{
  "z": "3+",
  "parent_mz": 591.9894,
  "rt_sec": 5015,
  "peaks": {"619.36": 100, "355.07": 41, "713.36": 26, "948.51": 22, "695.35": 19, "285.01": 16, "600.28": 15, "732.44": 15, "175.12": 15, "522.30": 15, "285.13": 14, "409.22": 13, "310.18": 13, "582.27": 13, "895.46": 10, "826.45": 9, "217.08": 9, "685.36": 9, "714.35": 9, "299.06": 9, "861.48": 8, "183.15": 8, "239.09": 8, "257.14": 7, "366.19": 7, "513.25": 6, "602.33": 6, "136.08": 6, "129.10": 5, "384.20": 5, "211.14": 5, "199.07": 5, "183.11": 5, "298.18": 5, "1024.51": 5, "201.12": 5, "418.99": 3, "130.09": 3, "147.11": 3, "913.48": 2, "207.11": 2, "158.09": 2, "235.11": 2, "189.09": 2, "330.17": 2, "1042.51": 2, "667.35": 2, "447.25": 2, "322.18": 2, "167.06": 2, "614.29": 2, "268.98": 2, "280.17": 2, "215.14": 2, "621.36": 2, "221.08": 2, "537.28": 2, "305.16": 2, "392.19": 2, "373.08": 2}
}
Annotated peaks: {"158.09": "y1-NH3", "175.12": "y1", "183.11": "internal SL-H2O", "183.15": "internal LP-CO", "189.09": "internal ES-CO", "199.07": "internal ES-H2O", "201.12": "internal SL", "207.11": "internal SF-CO", "211.14": "internal LP", "217.08": "internal ES", "235.11": "internal SF", "257.14": "a2", "280.17": "internal PLS-H2O", "285.13": "b2", "298.18": "internal PLS", "305.16": "y2-NH3", "310.18": "y5^2", "322.18": "y2", "330.17": "internal ESL", "366.19": "b3-H2O", "384.20": "b3", "392.19": "y3-NH3", "409.22": "y3", "513.25": "b4", "522.30": "y4", "582.27": "b5-H2O", "600.28": "b5", "602.33": "y5-NH3", "619.36": "y5", "685.36": "a6", "695.35": "b6-H2O", "713.36": "b6", "732.44": "y6", "826.45": "b7", "861.48": "y7", "895.46": "b8-H2O", "913.48": "b8", "948.51": "y8", "1024.51": "b9-H2O", "1042.51": "b9"}
Putative peptide: HFVESLLSELPLSFR [0.99]
Modified residues: none | Precursor error: +0.1 ppm | Explained intensity: 78% | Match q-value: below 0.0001 | Source protein: SAM-dependent MTase RsmB/NOP-type domain-containing protein (DPMN_169396, A0A9D4IC68) | Position in protein: 48-62

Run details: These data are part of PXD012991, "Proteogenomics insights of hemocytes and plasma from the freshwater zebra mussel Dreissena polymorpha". The biological source of the sample is Dreissena polymorpha. The digest was prepared with trypsin. The instrument in this experiment was Q Exactive.